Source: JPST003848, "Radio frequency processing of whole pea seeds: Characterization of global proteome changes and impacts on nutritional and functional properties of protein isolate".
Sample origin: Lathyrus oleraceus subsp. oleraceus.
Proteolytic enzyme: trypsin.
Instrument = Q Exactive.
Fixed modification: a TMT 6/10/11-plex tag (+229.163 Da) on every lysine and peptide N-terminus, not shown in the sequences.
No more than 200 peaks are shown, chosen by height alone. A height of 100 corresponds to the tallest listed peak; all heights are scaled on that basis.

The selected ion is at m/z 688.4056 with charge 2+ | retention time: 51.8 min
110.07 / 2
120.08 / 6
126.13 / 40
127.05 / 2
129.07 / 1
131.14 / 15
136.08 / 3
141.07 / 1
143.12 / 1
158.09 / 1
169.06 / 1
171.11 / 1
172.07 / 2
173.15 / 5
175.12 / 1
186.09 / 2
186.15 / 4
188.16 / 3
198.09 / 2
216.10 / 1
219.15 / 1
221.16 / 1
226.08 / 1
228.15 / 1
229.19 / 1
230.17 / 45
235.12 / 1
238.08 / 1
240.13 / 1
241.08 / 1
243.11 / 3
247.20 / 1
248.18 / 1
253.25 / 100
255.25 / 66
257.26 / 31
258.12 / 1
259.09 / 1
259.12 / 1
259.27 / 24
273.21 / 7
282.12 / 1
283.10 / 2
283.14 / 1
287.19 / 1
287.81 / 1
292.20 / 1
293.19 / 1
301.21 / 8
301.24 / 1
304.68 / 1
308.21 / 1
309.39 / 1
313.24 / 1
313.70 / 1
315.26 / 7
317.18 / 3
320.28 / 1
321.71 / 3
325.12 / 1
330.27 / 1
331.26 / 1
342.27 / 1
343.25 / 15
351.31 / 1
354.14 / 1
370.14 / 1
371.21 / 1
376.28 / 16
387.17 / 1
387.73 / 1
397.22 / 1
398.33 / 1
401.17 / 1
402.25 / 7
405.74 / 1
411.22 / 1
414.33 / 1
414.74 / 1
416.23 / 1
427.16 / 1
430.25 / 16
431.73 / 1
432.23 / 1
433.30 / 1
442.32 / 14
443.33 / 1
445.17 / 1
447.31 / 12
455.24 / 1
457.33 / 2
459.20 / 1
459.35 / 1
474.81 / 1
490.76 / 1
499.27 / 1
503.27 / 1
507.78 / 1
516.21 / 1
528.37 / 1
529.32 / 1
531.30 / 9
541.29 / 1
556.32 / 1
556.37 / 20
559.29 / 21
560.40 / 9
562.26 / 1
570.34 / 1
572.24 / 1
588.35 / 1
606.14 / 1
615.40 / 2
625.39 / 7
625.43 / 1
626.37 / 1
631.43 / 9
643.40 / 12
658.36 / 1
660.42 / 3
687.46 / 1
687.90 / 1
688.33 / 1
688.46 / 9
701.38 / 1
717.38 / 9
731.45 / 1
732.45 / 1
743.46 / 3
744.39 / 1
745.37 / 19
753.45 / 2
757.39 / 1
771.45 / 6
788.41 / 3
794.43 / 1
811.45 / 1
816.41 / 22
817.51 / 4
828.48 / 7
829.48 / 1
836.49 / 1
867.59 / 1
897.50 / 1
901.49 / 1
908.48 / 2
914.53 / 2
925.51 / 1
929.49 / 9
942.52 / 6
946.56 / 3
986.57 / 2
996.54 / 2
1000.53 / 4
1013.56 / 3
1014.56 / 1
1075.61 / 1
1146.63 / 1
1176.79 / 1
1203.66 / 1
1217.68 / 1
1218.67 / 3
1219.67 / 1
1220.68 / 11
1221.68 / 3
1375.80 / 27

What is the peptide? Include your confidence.
- AEEWALAK	firm, 99%

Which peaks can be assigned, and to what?
y1 = 376.28, y2 = 447.31, y3 = 560.40, y4 = 631.43, y5 = 817.51, y6 = 946.56, y7 = 1075.61, b1 = 301.21, b2 = 430.25, b3 = 559.29, b4 = 745.37, b5 = 816.41, b6 = 929.49, b7 = 1000.53, b3-H2O = 541.29, a1 = 273.21, a2 = 402.25, a3 = 531.30, a4 = 717.38, a5 = 788.41, a6 = 901.49, p = 1375.80, internal WAL = 371.21, internal EWA = 387.17, internal EEW-H2O = 427.16, internal EEW = 445.17, internal EEWA = 516.21, intact tag = 230.17, reporter ion = 126.13, reporter ion = 131.14

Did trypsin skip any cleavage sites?
There are none.

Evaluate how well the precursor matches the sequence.
Computed m/z 688.4029, giving +3.9 ppm error.

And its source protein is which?
60S ribosomal protein L7-4 (KIW84_076895, A0A9D4VZF6, Pisum sativum), residues 20 to 27.